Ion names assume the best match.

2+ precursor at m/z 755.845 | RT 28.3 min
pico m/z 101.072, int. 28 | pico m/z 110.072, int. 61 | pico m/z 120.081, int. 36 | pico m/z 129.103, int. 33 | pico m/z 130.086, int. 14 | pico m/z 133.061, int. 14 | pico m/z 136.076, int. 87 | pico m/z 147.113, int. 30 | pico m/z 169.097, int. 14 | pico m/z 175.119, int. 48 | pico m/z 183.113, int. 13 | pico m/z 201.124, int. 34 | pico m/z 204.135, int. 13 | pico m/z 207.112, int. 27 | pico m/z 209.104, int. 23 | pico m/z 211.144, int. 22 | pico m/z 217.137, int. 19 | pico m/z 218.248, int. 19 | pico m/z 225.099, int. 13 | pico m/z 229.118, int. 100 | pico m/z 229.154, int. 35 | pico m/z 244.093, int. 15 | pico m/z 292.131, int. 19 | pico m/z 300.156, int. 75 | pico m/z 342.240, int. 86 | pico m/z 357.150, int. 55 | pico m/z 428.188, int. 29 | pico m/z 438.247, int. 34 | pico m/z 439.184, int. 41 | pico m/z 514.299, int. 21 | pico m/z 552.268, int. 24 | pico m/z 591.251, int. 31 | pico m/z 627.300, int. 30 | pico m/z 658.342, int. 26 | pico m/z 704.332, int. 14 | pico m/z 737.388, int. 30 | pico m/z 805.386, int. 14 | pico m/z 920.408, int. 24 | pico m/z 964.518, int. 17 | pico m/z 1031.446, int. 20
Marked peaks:
101.072 → imm Q
110.072 → imm H
133.061 → y1
136.076 → imm Y
201.124 → a2
209.104 → internal-AH
225.099 → internal-HS
229.118 → b2
244.093 → internal-QD
292.131 → internal-YQ
300.156 → b3
357.150 → y3
428.188 → y4
591.251 → y5
704.332 → y6
805.386 → y7
920.408 → y8
1031.446 → y9-NH3
Matches:
1) IDAYQDTLYAHSN: 0.99
PTMs: none
Molecular formula: C66H95N17O24
Calculated monoisotopic mass: 1509.6736 Da
Intensity explained: 51%
Bonds covered: 9 of 12
Observed mass: 1509.675 Da
Cleavage: one end was not made by the enzyme
Residues the ladder does not order: I1-D2, Y4-Q5, H11-S12

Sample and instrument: For digestion, trypsin was used. The instrument was Q Exactive.